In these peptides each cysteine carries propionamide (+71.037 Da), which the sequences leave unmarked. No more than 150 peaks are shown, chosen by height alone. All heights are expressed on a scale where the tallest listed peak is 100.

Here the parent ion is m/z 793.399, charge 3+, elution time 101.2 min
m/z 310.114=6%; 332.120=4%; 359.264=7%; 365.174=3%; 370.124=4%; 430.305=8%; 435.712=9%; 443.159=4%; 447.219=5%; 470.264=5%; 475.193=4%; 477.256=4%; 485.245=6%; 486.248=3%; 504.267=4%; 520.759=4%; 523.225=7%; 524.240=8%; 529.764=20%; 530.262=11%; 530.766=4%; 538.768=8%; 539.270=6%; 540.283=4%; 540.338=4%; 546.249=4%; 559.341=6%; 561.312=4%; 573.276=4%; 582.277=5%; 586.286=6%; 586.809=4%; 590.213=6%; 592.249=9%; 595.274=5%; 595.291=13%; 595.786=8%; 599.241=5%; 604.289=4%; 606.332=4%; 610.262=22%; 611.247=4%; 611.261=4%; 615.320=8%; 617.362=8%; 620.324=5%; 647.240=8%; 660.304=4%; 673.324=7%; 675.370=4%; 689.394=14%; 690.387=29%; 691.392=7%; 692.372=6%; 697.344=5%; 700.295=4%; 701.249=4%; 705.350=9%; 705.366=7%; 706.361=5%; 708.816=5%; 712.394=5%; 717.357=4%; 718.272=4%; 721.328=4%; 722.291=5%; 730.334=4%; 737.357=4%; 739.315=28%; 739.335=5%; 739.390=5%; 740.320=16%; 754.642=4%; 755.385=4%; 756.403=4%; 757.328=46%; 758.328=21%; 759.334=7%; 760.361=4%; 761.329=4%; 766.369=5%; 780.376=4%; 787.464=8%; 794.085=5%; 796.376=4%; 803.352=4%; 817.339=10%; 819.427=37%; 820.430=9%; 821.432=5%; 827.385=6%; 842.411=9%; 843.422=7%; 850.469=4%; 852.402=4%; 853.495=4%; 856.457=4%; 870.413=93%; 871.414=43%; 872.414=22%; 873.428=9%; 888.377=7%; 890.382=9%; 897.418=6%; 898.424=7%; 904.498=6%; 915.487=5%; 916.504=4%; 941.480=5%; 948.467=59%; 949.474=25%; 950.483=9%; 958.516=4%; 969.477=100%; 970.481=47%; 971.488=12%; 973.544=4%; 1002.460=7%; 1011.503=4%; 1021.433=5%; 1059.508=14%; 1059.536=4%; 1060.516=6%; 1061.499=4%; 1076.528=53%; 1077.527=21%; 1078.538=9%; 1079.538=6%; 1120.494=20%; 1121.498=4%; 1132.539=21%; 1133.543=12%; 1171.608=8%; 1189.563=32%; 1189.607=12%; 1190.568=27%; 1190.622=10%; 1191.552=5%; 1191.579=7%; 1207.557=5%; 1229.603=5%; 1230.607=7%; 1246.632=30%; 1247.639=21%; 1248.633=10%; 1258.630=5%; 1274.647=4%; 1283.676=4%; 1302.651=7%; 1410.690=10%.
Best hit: HVDISEWHKGIQEEMEALVK
Estimated probability: 90%
PTMs: none | Molecular formula: C105H164N28O33S | Share of listed intensity explained: 37% | Bonds covered: 10 of 19 | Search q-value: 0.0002 | Protein match: Dihydropyrimidinase-related protein 2 (DPYSL2, Q16555) | Protein positions: 138-157 | Protein's organism: Homo sapiens | Neutral mass: 2377.175 Da | Cleavage: one end was not made by the enzyme | Order not shown by the fragments: H1-W7, H8-K9, L18-K20
Identified fragments:
y3 +LVK: 359.264
y4 +A: 430.305
y5 +E: 559.341
y6 +M: 690.387
y7 +E: 819.427
y8 +E: 948.467
y9 +Q: 1076.528
y9^2+: 538.768
y10 +I: 1189.607
y11 +G: 1246.632
y13^2+ +HK: 756.403
b9: 1132.539
b10 +G: 1189.563
b10^2+: 595.291
b11 +I: 1302.651
b13^2+ +QE: 780.376
y9-NH3: 1059.508
y9-H2O^2+: 529.764
y10-H2O: 1171.608
y11-NH3: 1229.603
b10-H2O^2+: 586.286
y9-H2O^2+ isotope: 530.262
y9-H2O^2+ 2nd isotope: 530.766
y9^2+ isotope: 539.270
y6 isotope: 691.392
y7 isotope: 820.430
y7 2nd isotope: 821.432
y8 isotope: 949.474
y8 2nd isotope: 950.483
y9-NH3 isotope: 1060.516
y9 isotope: 1077.527
y9 2nd isotope: 1078.538
y9 3rd isotope: 1079.538
b9 isotope: 1133.543
b10 isotope: 1190.568
b10 2nd isotope: 1191.579
y11-NH3 isotope: 1230.607
y11 isotope: 1247.639
y11 2nd isotope: 1248.633

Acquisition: Species sampled: Homo sapiens. Recorded for this sample: material: cerebral cortex; clinical group: chronic traumatic encephalopathy; extract: sarkosyl-insoluble fraction. Digestion enzyme: trypsin. Recorded on timsTOF Pro.